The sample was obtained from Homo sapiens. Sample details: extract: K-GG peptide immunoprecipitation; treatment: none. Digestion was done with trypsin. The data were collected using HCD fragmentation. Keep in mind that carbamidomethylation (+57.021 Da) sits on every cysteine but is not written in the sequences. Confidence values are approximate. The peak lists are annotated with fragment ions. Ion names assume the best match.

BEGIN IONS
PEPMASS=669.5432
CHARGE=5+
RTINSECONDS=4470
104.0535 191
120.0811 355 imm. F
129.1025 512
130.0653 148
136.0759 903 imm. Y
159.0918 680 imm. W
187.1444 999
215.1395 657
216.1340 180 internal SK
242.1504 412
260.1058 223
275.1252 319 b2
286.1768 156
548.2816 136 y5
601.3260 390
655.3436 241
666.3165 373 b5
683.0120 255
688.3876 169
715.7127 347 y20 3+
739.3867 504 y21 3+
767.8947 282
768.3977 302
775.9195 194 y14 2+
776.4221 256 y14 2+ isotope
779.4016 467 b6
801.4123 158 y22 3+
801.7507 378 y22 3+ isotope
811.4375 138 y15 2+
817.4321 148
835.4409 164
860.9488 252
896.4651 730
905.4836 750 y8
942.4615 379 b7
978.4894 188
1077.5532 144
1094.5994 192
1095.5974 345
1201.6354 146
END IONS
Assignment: HHPFFLYWAVDATHAPVYASKPFLGTSQR
Match probability: 90%
PTMs: none | Formula: C160H223N41O39 | Calculated mass: 3342.6727 Da | Share of listed intensity explained: 47% | Backbone bonds with an ion: 10 of 28 | Precursor neutral mass: 3342.680 Da | Residues the ladder does not order: P3-F5, V10-H14, P16-K21, P22-L24, G25-R29